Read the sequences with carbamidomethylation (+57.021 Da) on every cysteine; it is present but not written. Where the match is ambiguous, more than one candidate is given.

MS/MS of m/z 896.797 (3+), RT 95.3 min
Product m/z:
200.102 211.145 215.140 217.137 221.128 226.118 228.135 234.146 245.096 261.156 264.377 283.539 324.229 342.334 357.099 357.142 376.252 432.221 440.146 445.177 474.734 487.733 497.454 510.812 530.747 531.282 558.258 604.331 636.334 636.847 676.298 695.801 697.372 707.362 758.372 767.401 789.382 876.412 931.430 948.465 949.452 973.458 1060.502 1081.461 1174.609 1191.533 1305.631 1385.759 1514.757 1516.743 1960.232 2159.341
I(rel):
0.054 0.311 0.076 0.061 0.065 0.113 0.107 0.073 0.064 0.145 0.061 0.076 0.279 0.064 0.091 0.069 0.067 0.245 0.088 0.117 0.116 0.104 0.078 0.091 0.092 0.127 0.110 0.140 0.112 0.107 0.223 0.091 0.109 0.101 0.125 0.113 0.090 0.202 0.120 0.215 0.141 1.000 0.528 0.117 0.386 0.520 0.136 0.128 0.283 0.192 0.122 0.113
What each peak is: 211.15 is int PL, 226.12 is int AGP, 324.23 is int ILP, 432.22 is y3, 530.75 is y9(2+), 676.30 is y5, 789.38 is y6, 876.41 is y7, 931.43 is b9-NH3, 948.47 is b9, 973.46 is y8, 1060.50 is y9, 1174.61 is b11, 1191.53 is y10, 1514.76 is y13
Rank 1: YGAGPLFNQILPLLMSPSLEDQER - high, 90%
Chemical formula: C121H190N30O37S; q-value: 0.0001; Order taken from the database: Y1-Q9, P12-L14, E20-D21, Q22-R24

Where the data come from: Enzyme: trypsin. Fragmentation mode: HCD.